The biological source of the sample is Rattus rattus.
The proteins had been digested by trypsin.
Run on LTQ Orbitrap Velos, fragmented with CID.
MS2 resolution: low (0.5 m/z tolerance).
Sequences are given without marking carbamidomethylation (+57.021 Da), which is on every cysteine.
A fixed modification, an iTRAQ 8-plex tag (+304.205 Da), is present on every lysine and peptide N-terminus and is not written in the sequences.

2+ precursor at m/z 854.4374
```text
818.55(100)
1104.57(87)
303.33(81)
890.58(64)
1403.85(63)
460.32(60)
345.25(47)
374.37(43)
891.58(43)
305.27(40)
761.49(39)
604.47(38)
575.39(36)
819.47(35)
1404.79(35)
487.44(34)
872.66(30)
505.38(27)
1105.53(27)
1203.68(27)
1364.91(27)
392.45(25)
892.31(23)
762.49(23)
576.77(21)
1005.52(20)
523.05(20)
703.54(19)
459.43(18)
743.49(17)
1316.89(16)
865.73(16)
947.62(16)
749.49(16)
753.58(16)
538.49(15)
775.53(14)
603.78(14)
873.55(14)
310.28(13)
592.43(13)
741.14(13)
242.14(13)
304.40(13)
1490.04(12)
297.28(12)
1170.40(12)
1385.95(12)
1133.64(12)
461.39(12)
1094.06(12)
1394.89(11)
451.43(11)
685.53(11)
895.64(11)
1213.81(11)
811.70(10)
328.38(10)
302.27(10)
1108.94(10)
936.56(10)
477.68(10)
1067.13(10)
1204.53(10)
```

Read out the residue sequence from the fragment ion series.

The precursor has m/z 854.4374 and charge 2+, which gives a neutral mass of 1706.860 Da.

y-ion series, C-terminus onward, starting at 19.018 (water plus a proton):
y(n) 345.25: +326.23 = maybe Y + Y
y(n) 460.32: +115.07 = D
y(n) 575.39: +115.07 = D
y(n) 761.49: +186.10 = possibly W, or A + D, or E + G, or S + V (order not shown)
y(n) 890.58: +129.09 = E
y(n) 1005.52: +114.94 = D
y(n) 1104.57: +99.05 = V
y(n) 1203.68: +99.11 = V
MH+ exceeds the last y ion by 504.19, corresponding to possibly A + E, or L/I + S, or T + V, after taking off the terminal +304.21 (order not shown)

b ions, from the N-terminus, starting at a proton (1.007):
b1 392.45: +391.44 = S with the terminal +304.21
b2 505.38: +112.93 = L/I
b3 604.47: +99.09 = V
b4 703.54: +99.07 = V
b5 818.55: +115.01 = D
b6 947.62: +129.07 = E
b(n) 1133.64: +186.02 = possibly W, or A + D, or E + G, or S + V (order not shown)

The steps fix SLVVDE[186.02 Da]DD[326.23 Da], where a mass stands for residues that they leave open. I and L are not distinguished.

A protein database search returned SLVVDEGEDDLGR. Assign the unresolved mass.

186.02 Da is GE, whose residues add up to 186.064.
326.23 Da is LGR, whose residues add up to 326.207.
Peptide mass: 1706.863 Da (calculated).

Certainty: secure, 99%
Fragment ions: y3 (345.25), y4 (460.32), y5 (575.39), y7 (761.49), y8 (890.58), y9 (1005.52), y10 (1104.57), y11 (1203.68), b1 (392.45), b2 (505.38), b3 (604.47), b4 (703.54), b5 (818.55), b6 (947.62), b8 (1133.64), y3-17 (328.38), b2-18 (487.44), b4-18 (685.53), y4+i (461.39), y7+i (762.49), b5+i (819.47), y8+i (891.58), y10+i (1105.53), y11+i (1204.53)